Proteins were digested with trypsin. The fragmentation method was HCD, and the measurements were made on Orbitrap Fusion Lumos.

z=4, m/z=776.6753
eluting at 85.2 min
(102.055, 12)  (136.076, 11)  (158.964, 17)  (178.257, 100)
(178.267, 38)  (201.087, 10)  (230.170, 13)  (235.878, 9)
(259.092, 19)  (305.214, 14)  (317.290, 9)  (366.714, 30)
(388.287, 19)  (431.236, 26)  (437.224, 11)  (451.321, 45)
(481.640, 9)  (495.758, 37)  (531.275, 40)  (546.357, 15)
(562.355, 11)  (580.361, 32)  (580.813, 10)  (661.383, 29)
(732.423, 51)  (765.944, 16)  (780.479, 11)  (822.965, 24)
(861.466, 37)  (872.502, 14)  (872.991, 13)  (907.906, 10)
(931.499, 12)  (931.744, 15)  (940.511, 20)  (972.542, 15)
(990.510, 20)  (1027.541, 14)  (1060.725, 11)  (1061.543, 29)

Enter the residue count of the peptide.
20 residues in total.

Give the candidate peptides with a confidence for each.
[+304.2071]-LQDAEEAVEAVNAK[+304.2071]C[+57.0215]SSLEK[+304.2071] (prob. 0.99)

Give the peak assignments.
{"y1": 451.321, "y2": 580.361, "y4": 780.479, "y6": 1027.541, "y8 2+": 765.944, "y9 2+": 822.965, "y10 2+": 872.502, "y12 2+": 972.542, "b2": 546.357, "b3": 661.383, "b4": 732.423, "b5": 861.466, "b6": 990.510, "b7": 1061.543, "y2-H2O": 562.355, "AE internal": 201.087, "EE internal": 259.092, "immonium E": 102.055, "cleaved tag": 305.214}

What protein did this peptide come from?
Myosin-6 (Myh6, Q02566), residues 1399 to 1418; the same sequence is also encoded elsewhere (other genes: 1).